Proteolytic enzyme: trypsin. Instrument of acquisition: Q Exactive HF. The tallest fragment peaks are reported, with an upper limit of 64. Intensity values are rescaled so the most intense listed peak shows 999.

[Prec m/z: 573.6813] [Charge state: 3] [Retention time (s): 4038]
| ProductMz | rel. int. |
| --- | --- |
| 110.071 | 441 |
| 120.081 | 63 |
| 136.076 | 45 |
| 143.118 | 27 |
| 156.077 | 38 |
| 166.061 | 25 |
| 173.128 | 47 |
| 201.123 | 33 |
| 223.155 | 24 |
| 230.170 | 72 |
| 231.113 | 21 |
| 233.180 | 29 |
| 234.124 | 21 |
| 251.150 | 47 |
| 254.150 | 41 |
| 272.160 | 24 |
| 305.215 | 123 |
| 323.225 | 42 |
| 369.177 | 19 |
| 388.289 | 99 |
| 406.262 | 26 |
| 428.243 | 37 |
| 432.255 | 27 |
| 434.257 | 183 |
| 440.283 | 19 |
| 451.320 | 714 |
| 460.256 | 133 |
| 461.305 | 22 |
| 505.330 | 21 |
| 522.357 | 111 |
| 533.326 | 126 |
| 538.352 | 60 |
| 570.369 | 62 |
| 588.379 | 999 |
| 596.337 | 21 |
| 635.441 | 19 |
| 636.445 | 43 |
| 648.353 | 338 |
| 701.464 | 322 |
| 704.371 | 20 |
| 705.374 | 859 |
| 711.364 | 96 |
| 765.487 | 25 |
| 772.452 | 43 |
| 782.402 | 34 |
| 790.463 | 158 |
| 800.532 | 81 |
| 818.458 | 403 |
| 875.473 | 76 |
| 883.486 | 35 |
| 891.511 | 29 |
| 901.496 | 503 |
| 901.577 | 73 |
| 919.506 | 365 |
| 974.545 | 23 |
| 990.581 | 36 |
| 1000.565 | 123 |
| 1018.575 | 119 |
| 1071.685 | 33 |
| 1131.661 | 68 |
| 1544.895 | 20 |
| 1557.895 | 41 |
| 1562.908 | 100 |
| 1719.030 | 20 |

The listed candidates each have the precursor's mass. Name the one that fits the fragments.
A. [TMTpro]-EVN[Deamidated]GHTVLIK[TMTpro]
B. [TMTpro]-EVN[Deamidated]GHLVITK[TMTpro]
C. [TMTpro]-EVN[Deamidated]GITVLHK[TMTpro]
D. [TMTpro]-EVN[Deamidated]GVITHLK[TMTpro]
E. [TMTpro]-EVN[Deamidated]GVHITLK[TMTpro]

[TMTpro]-EVN[Deamidated]GITVLHK[TMTpro] (C). For the b and y ions, the match counts are 6 for A, 6 for B, 14 for C, 8 for D and 6 for E.

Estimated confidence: confident, 99%
Ion assignments:
| m/z | ion |
|---|---|
| 588.379 | y2+ |
| 705.374 | b4+ |
| 451.320 | y1+ |
| 901.496 | b6-H2O+ |
| 110.071 | imm H |
| 818.458 | b5+ |
| 919.506 | b6+ |
| 648.353 | b3+ |
| 701.464 | y3+ |
| 434.257 | b1+ |
| 790.463 | a5+ |
| 533.326 | b2+ |
| 305.215 | cleaved tag |
| 1000.565 | b7-H2O+ |
| 1018.575 | b7+ |
| 800.532 | y4+ |
| 901.577 | y5+ |
| 1131.661 | b8+ |
| 570.369 | y2-H2O+ |
| 173.128 | internal TV-CO |
| 251.150 | internal LH |
| 254.150 | internal GIT-H2O |
| 990.581 | a7+ |
| 201.123 | internal TV |
| 1071.685 | y7+ |
| 891.511 | a6+ |
| 406.262 | a1+ |
| 272.160 | internal GIT |
| 223.155 | internal LH-CO |
| 505.330 | a2+ |
| 1719.030 | precursor+ |